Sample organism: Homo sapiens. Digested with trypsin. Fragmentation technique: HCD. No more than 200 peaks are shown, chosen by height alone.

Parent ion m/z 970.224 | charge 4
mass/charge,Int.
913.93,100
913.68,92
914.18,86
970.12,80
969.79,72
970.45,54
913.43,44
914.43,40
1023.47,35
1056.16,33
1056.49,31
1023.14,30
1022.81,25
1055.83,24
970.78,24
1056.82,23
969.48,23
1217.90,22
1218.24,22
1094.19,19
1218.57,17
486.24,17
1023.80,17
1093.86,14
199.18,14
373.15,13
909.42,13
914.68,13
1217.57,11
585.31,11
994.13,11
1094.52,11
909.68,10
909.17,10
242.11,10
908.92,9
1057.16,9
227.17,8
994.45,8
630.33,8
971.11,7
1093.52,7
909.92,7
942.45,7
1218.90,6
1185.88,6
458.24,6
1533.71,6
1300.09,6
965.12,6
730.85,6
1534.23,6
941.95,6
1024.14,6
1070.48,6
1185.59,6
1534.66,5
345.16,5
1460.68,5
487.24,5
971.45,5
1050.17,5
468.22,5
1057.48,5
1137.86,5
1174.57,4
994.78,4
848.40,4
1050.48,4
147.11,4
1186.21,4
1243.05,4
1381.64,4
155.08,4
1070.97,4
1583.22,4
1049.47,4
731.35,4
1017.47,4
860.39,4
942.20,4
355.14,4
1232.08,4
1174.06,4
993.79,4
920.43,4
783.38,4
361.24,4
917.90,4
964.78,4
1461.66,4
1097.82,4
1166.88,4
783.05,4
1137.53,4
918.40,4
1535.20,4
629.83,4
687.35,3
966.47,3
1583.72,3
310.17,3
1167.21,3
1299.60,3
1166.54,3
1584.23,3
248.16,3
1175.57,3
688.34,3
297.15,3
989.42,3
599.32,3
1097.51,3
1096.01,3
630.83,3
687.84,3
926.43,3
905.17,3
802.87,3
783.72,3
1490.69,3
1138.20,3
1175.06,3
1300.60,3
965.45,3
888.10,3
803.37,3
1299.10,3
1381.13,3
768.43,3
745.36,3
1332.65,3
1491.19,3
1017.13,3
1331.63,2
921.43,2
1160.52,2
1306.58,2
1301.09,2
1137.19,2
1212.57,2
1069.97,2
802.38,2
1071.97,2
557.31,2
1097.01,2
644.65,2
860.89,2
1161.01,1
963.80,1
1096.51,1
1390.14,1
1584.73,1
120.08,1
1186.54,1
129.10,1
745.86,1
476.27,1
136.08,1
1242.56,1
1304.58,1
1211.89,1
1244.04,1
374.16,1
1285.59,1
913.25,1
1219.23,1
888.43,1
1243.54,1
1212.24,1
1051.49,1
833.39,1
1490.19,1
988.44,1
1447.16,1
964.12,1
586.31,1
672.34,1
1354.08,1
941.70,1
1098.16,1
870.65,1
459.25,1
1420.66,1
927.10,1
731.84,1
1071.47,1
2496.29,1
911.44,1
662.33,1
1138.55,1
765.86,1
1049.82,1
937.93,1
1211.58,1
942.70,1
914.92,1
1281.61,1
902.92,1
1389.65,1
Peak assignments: 147.11 y(1) +K, 248.16 y(2) +T, 361.24 y(3) +L, 476.27 y(4) +D, 662.33 y(6) +GE, 833.39 y(8) +GN, 920.43 y(9) +S, 1049.47 y(10) +E, 1460.68 y(15), 730.85 y(15)^2, 1174.06 y(23)^2, 783.05 y(23)^3, 1331.63 y(26)^2 +TVD, 888.10 y(26)^3, 926.43 y(27)^3 +D, 964.78 y(28)^3 +D, 1490.19 y(29)^2 +S, 993.79 y(29)^3, 1533.71 y(30)^2 +S, 1022.81 y(30)^3, 1583.22 y(31)^2 +V, 1055.83 y(31)^3, 1093.52 y(32)^3 +I, 1137.19 y(33)^3 +M, 1217.57 y(36)^3 +PGS, 913.43 y(36)^4, 941.70 y(37)^4 +L, 227.17 b(2) +IL, 599.32 b(6), 129.10 y(1)-H2O, 199.18 a(2), 242.11 PGS internal, 373.15 PGSM internal, 486.24 PGSMI internal, 585.31 PGSMIV internal, 374.16 PGSM internal isotope, 487.24 PGSMI internal isotope, 586.31 PGSMIV internal isotope, 731.35 y(15)^2 isotope, 783.38 y(23)^3 isotope, 783.72 y(23)^3 2nd isotope, 888.43 y(26)^3 isotope, 913.68 y(36)^4 isotope, 913.93 y(36)^4 2nd isotope, 914.18 y(36)^4 3rd isotope, 921.43 y(9) isotope, 941.95 y(37)^4 isotope, 942.20 y(37)^4 2nd isotope, 942.45 y(37)^4 3rd isotope, 965.12 y(28)^3 isotope, 965.45 y(28)^3 2nd isotope, 994.13 y(29)^3 isotope, 1023.14 y(30)^3 isotope, 1023.47 y(30)^3 2nd isotope, 1023.80 y(30)^3 3rd isotope, 1050.48 y(10) isotope, 1051.49 y(10) 2nd isotope, 1056.16 y(31)^3 isotope, 1056.49 y(31)^3 2nd isotope, 1056.82 y(31)^3 3rd isotope, 1093.86 y(32)^3 isotope, 1094.19 y(32)^3 2nd isotope, 1094.52 y(32)^3 3rd isotope, 1137.53 y(33)^3 isotope, 1137.86 y(33)^3 2nd isotope, 1138.20 y(33)^3 3rd isotope, 1174.57 y(23)^2 isotope, 1217.90 y(36)^3 isotope, 1218.24 y(36)^3 2nd isotope, 1218.57 y(36)^3 3rd isotope, 1490.69 y(29)^2 isotope, 1491.19 y(29)^2 2nd isotope, 1583.72 y(31)^2 isotope, 1584.23 y(31)^2 2nd isotope, 1584.73 y(31)^2 3rd isotope
Suggested sequence: ILPGSMIVSSDDTVDSTIDREGKPGGTVESGNGEDLTK with an M+1 precursor [90%]
Cleavages seen: 20 of 37
Protein: Lariat debranching enzyme (DBR1, Q9UK59)
Location: 470-507
Protein's organism: Homo sapiens
Measured neutral mass: 3876.867 Da (M+1 peak)
Stretches of unproven order: P3-S5, T13-D15, S16-K23, P24-V28, G31-N32, G33-E34